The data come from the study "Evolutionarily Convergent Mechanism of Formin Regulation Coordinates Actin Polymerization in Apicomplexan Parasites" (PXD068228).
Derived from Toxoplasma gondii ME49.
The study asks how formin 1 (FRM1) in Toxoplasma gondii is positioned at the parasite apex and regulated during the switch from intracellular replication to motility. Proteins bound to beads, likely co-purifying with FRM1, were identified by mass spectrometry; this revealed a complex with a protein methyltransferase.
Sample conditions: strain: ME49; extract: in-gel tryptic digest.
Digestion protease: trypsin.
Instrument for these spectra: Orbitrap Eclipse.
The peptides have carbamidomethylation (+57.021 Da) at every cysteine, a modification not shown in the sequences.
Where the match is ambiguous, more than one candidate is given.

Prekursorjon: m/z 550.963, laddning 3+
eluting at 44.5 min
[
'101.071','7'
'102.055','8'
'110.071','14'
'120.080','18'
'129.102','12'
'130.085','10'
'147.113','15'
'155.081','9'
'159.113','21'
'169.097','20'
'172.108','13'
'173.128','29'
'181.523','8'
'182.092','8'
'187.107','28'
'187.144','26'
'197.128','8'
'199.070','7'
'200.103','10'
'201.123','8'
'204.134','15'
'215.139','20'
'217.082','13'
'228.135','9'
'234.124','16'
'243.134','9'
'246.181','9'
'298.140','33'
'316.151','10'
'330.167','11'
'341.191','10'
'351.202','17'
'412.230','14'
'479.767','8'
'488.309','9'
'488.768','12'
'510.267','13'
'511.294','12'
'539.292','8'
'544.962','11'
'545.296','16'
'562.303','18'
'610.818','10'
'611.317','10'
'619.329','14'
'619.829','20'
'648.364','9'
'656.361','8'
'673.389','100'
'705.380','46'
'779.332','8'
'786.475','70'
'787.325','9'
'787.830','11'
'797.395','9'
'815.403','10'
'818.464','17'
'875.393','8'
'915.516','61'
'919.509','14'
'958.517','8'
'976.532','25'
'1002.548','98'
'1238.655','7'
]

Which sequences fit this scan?
1) QATINFGTIGHVAHGK (firm)

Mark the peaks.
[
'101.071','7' a1
'102.055','8' unknown
'110.071','14' Imm-H
'120.080','18' Imm-F
'129.102','12' y1-H2O
'130.085','10' y1-NH3
'147.113','15' y1
'155.081','9' unknown
'159.113','21' unknown
'169.097','20' unknown
'172.108','13' a2
'173.128','29' unknown
'181.523','8' unknown
'182.092','8' b2-H2O
'187.107','28' y2-NH3
'187.144','26' unknown
'197.128','8' unknown
'199.070','7' unknown
'200.103','10' b2
'201.123','8' unknown
'204.134','15' y2
'215.139','20' unknown
'217.082','13' unknown
'228.135','9' unknown
'234.124','16' unknown
'243.134','9' unknown
'246.181','9' unknown
'298.140','33' unknown
'316.151','10' unknown
'330.167','11' unknown
'341.191','10' y3
'351.202','17' unknown
'412.230','14' y4
'479.767','8' y10-H2O++
'488.309','9' unknown
'488.768','12' y10++
'510.267','13' b5-H2O
'511.294','12' y5
'539.292','8' unknown
'544.962','11' parent-H2O+++
'545.296','16' parent-H2O+++ 13C
'562.303','18' y11++
'610.818','10' y12-NH3++
'611.317','10' b12-H2O++
'619.329','14' y12++
'619.829','20' y12++ 13C
'648.364','9' y6
'656.361','8' unknown
'673.389','100' unknown
'705.380','46' y7
'779.332','8' unknown
'786.475','70' unknown
'787.325','9' unknown
'787.830','11' unknown
'797.395','9' unknown
'815.403','10' b8-H2O
'818.464','17' y8
'875.393','8' unknown
'915.516','61' unknown
'919.509','14' y9
'958.517','8' y10-H2O
'976.532','25' y10
'1002.548','98' unknown
'1238.655','7' unknown
]
Likely also present: VSELGQELVK, 2+, precursor 551.31. Ions: 246.181 [y2], 316.151 [b3], 488.309 [y4], 673.389 [y6], 786.475 [y7], 915.516 [y8], 1002.548 [y9]